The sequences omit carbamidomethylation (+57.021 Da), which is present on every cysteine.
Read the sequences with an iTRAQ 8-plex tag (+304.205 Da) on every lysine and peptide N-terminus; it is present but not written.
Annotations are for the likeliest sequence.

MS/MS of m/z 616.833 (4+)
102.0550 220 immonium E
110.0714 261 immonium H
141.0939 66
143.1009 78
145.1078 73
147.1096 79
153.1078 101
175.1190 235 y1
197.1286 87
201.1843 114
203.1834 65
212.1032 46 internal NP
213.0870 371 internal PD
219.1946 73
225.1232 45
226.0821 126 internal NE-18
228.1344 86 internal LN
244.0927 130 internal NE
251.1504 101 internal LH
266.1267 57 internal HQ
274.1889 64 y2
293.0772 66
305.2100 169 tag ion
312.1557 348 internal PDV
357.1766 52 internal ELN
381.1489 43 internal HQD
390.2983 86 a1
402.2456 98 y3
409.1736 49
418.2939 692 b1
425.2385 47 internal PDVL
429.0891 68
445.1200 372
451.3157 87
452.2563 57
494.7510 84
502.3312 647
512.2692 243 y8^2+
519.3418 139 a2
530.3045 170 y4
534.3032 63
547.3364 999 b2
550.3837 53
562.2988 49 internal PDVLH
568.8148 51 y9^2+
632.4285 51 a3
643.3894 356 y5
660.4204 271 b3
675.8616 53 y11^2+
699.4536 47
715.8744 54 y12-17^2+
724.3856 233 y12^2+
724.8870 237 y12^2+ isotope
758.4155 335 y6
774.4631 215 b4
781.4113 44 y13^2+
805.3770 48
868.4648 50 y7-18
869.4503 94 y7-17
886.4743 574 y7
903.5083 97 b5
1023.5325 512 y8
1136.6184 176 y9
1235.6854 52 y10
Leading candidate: LELNENPDVLHQDIQQVR
Posterior probability: 0.99
Elemental formula: C99[13C]7H174N31[15N]O35
Monoisotopic mass: 2463.3025 Da
Bonds covered: 17 of 17
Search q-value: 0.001

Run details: Source species: Rattus rattus. Sample details: material: INS-1E insulinoma cells; strain: INS-1E. Digestion was done with trypsin. Which instrument and fragmentation? LTQ Orbitrap Velos and HCD.